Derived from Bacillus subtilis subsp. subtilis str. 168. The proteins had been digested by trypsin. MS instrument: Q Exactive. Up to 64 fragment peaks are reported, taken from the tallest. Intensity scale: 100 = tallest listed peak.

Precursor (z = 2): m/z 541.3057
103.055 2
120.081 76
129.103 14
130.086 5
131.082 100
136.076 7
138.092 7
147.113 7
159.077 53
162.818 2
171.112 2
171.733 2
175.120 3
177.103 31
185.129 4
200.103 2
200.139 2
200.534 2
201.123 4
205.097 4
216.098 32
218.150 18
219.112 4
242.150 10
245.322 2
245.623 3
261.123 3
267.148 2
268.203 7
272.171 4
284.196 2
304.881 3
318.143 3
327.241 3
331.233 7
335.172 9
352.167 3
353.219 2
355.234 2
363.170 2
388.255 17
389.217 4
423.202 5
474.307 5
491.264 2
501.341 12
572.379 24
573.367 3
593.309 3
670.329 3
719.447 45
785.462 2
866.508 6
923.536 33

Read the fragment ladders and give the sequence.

With a charge of 2+, the precursor at m/z 541.3057 amounts to 1080.597 Da as a neutral molecule.

Starting from water plus a proton (19.018), the y series reads from the C-terminus:
y1 147.113: +128.095 = K
y2 218.150: +71.037 = A
y3 331.233: +113.083 = L/I
y4 388.255: +57.022 = G
y5 501.341: +113.086 = L/I
y6 572.379: +71.038 = A
y7 719.447: +147.068 = F
y8 866.508: +147.061 = F
y9 923.536: +57.028 = G
Step from the last y ion to MH+: 158.07 = a gap, perhaps A + S, or G + T

b ladder (N-terminus first), start = proton (1.007):
b2 159.077: +158.070 = a gap, perhaps A + S, or G + T
b3 216.098: +57.021 = G
b4 363.170: +147.072 = F

Putting the steps together: {158.070}GFFALGLAK. This is not a full sequence. Leu and Ile weigh the same, so both are written L.

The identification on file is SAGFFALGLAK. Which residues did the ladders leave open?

SA weighs 158.069, for the gap of 158.070.
Its calculated mass is 1080.597 Da, and the precursor gives 1080.597.

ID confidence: high
Peak annotations:
120.081	imm. F
129.103	y1-18
130.086	y1-17
131.082	a2
147.113	y1
159.077	b2
171.112	int LG
177.103	int GF-28
185.129	int AL
200.139	y2-18
201.123	y2-17
205.097	int GF
216.098	b3
218.150	y2
219.112	int FA
242.150	int ALG
284.196	int LGL
331.233	y3
335.172	a4
352.167	int GFF
355.234	int ALGL
363.170	b4
388.255	y4
389.217	int FALG
423.202	int AGFF
501.341	y5
572.379	y6
719.447	y7
866.508	y8
923.536	y9